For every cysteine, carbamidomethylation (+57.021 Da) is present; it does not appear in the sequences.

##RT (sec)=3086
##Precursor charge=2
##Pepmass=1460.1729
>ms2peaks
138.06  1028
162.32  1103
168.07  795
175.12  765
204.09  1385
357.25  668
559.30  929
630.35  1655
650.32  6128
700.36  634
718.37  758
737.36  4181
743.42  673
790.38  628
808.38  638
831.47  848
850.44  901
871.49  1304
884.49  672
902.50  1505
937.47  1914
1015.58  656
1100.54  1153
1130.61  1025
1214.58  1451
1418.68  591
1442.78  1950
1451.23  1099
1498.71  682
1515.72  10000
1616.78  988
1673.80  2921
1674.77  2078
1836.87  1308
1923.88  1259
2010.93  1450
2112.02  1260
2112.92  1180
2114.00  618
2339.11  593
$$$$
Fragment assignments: 175.12 y1 +R | 650.32 y6 | 737.36 y7 +S | 850.44 y8 +L | 937.47 y9 +S | 1100.54 y10 +Y | 1214.58 y11 +N | 1418.68 y13 +GF | 1515.72 y14 +P | 1616.78 y15 +T | 1673.80 y16 +G | 1836.87 y17 +Y | 1923.88 y18 +S | 2010.93 y19 +S | 2339.11 y23 | 808.38 b9 | 1498.71 y14-NH3 | 790.38 b9-H2O
Proposed peptide: TTSGYAGGLTSSYGTPGFNYSLSPGSFSR (confident)
PTMs: none
Chemical formula: C129H187N33O45
Calculated mass: 2918.3359 Da
Matched intensity: 61%
Backbone bonds with an ion: 16 of 28
Residues the ladder does not order: T1-A6, G7-L9, G17-F18, P24-S28

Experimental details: Biological source: Bos taurus. Sample details: strain: Holstein; material: rumen epithelium. The proteins had been digested by trypsin. The mass spectrometer used was Q Exactive HF, with HCD as the fragmentation method.